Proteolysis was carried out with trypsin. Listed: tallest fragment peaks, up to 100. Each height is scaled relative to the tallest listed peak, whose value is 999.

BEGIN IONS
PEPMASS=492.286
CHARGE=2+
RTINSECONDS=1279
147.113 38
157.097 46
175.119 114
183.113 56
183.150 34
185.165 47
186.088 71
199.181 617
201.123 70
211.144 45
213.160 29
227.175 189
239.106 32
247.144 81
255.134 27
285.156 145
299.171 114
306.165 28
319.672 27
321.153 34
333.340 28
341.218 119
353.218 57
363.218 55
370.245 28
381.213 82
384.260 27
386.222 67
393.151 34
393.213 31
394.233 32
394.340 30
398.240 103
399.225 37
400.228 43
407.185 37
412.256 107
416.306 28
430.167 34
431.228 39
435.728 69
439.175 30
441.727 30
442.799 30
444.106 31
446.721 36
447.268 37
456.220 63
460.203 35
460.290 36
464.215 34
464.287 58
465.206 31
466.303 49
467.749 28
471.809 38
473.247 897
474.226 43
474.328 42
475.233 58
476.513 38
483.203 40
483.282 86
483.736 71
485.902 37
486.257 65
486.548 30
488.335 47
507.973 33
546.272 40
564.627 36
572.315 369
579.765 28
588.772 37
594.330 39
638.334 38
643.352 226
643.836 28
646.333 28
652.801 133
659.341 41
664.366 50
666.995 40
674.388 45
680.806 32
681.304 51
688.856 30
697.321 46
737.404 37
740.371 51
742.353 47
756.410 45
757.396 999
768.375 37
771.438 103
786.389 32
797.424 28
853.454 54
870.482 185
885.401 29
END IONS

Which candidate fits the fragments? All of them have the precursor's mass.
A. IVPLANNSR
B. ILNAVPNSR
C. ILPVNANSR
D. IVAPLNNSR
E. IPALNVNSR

It is B, ILNAVPNSR.

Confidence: very high
Annotation:
y1	175.119
y4	473.247
y5	572.315
y6	643.352
y7	757.396
y8	870.482
b2	227.175
b3	341.218
b4	412.256
y4-NH3	456.220
y7-NH3	740.371
y8-NH3	853.454
a2	199.181
a4	384.260
parent-H2O++	483.282
internal-NA	186.088
internal-NAV	285.156
internal-LNA	299.171
internal-LNAV	398.240